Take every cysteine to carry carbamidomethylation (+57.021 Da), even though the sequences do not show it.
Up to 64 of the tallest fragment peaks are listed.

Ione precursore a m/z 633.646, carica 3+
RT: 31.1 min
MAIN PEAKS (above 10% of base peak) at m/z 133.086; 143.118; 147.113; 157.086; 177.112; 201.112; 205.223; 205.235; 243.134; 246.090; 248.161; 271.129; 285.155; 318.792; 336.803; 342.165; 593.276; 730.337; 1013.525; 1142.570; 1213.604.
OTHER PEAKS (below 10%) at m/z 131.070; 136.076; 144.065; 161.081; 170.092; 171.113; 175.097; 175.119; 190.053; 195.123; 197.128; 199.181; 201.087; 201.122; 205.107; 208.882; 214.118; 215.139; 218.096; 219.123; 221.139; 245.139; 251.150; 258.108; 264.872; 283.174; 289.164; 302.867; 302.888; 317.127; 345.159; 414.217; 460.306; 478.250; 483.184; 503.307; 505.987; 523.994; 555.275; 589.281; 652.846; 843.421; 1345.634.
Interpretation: [Acetyl]-VEAVNMAEGIIHDTETK - 90%
Modifications: acetylation on the N-terminus; Share of listed intensity explained: 33%; Bonds covered: 12 of 16; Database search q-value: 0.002; Source protein: Stress-70 protein, mitochondrial (Hspa9, P38647); Measured neutral mass: 1897.916 Da; Order not fixed by the main ion series: V1-E2, V4-N5, G9-I10, T14-E15
Peak assignments: a2+ 243.134 | b2+ 271.129 | b3+ 342.165 | y6+ 730.337 | y9+ 1013.525 | y10+ 1142.570 | y11+ 1213.604 | y1+ 147.113 | y5+ 593.276 | y2+ 248.161 | internal AVN 285.155 | y7+ 843.421 | y4+ 478.250 | internal NMA 317.127 | internal VNM 345.159 | internal HDTE 483.184 | b5+ 555.275 | internal AEG 258.108

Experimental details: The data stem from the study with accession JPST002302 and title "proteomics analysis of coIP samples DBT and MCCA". Species of origin: Mus musculus. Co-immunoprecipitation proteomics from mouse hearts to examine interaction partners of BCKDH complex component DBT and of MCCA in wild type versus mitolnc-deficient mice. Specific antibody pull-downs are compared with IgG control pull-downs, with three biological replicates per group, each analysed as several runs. Experimental condition: genotype: wild type; treatment: IgG control pull-down. Protease: trypsin. The measurements used Q Exactive as the mass spectrometer and HCD for fragmentation.